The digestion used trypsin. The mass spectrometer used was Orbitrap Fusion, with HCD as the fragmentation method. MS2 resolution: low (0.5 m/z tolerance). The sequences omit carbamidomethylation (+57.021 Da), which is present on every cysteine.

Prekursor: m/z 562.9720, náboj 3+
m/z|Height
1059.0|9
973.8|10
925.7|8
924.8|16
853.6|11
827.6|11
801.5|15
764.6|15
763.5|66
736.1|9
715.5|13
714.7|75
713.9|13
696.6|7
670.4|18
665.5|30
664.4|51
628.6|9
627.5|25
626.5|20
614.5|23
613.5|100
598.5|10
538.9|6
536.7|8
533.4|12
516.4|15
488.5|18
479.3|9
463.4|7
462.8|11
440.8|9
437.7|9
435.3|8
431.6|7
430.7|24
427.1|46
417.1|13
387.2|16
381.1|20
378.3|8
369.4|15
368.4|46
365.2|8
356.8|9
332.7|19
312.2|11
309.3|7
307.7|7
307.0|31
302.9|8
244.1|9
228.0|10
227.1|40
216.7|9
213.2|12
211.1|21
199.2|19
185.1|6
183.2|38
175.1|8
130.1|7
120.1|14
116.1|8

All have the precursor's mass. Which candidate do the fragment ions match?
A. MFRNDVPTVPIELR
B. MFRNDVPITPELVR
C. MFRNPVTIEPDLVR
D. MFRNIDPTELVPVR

MFRNDVPITPELVR, choice B. Tally of matched b and y ions: 12 for A, 16 for B, 4 for C and 6 for D.

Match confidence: firm, 99%
Marked peaks: immonium F = 120.1, y1 = 175.1, b5++ = 332.7, y3 = 387.2, b7++ = 430.7, b3 = 435.3, y8++ = 462.8, y4 = 516.4, y5 = 613.5, y5 isotope = 614.5, b5 = 664.4, y6 = 714.7, y6 isotope = 715.5, b6 = 763.5, b6 isotope = 764.6, y7 = 827.6, y8 = 924.8, y8 isotope = 925.7